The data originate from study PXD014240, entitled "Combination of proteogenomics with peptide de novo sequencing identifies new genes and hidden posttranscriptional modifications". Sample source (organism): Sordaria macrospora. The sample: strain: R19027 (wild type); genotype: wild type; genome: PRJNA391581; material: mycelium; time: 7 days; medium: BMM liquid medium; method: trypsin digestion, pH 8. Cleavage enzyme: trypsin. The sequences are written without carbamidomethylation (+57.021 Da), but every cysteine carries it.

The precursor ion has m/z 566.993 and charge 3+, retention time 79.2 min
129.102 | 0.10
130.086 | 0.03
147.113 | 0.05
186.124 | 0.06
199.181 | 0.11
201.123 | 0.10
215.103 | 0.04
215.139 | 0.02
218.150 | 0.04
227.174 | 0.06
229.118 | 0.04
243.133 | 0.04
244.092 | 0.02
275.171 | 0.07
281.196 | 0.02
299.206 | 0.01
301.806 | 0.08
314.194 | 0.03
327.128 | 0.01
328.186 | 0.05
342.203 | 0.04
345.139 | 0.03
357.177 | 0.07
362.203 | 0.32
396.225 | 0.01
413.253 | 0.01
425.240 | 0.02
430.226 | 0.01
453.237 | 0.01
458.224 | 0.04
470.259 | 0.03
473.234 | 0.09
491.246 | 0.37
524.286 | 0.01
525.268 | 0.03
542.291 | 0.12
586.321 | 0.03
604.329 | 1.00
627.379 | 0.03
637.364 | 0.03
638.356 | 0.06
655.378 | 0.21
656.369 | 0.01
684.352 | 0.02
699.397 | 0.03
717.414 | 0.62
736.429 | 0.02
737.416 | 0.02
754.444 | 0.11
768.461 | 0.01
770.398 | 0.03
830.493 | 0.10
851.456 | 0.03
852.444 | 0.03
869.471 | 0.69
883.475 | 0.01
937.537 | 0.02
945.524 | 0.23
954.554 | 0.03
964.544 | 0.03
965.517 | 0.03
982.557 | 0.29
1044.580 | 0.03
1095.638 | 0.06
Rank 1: GKLNELVDIIIESGAK, probability 99%
Molecular formula: C75H131N19O25; Intensity explained: 94%; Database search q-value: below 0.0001; Protein: Nitronate monooxygenase domain-containing protein (SMACR_01661, A0A8S9A171); Location: 98-113; Protein's organism: Sordaria macrospora; Stretches of unproven order: G1-K2
Assigned peaks:
  129.10 y1-H2O
  130.09 y1-NH3
  147.11 y1
  186.12 b2
  199.18 II-CO internal
  201.12 y2-NH3
  215.10 VD internal
  215.14 EL-CO internal
  218.15 y2
  227.17 II internal
  229.12 DI internal
  243.13 EL internal
  244.09 NE internal
  275.17 y3
  281.20 b3-H2O
  299.21 b3
  328.19 LVD internal
  342.20 ELV internal
  345.14 ESGA internal
  357.18 LNE internal
  362.20 y4
  396.23 b4-NH3
  413.25 b4
  470.26 LNEL internal
  473.23 y5-H2O
  491.25 y5
  524.29 b5-H2O
  525.27 b5-NH3
  542.29 b5
  586.32 y6-H2O
  604.33 y6
  627.38 a6
  637.36 b6-H2O
  638.36 b6-NH3
  655.38 b6
  699.40 y7-H2O
  717.41 y7
  736.43 b7-H2O
  737.42 b7-NH3
  754.44 b7
  830.49 y8
  851.46 b8-H2O
  852.44 b8-NH3
  869.47 b8
  945.52 y9
  954.55 a9
  964.54 b9-H2O
  982.56 b9
  1095.64 b10